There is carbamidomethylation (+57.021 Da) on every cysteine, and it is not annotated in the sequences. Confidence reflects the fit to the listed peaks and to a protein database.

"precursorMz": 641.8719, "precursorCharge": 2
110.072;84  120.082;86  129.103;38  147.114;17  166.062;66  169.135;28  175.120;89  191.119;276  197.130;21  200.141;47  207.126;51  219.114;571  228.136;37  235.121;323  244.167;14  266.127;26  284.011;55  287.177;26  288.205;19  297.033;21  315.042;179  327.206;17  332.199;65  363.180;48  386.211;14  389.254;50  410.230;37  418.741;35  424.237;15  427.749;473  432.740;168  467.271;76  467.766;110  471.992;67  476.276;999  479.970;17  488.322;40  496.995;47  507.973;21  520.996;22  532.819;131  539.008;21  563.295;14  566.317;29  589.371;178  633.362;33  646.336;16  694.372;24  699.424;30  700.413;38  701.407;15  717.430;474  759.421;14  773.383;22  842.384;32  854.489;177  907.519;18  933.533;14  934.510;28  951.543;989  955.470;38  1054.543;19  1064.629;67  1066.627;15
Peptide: AFLPHQTVTIR
Assignment confidence: 99%
Formula: C59H95N17O15
Monoisotopic mass: 1281.7194 Da
Source protein: IQ domain-containing protein N (IQCN, Q9H0B3)
Position in protein: 236-246
Taxon: Homo sapiens
Interpreted peaks:
y_1	175.120
y_2	288.205
y_3	389.254
y_4	488.322
y_5	589.371
y_6	717.430
y_7	854.489
y_7^2	427.749
y_8	951.543
y_8^2	476.276
y_9	1064.629
y_9^2	532.819
b_2	219.114
b_3	332.199
b_5	566.317
b_6	694.372
y_6-H2O	699.424
y_7-H2O^2	418.741
y_8-H2O	933.533
y_8-NH3	934.510
y_8-H2O^2	467.271
y_8-NH3^2	467.766
a_2	191.119
parent-NH3^2	633.362
internal PH-CO	207.126
internal PH	235.121
internal HQ	266.127
internal PHQ	363.180
internal PHQTV	563.295
immonium H	110.072
immonium F	120.082

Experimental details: The sample under study is from Homo sapiens. How were the ions fragmented? By HCD.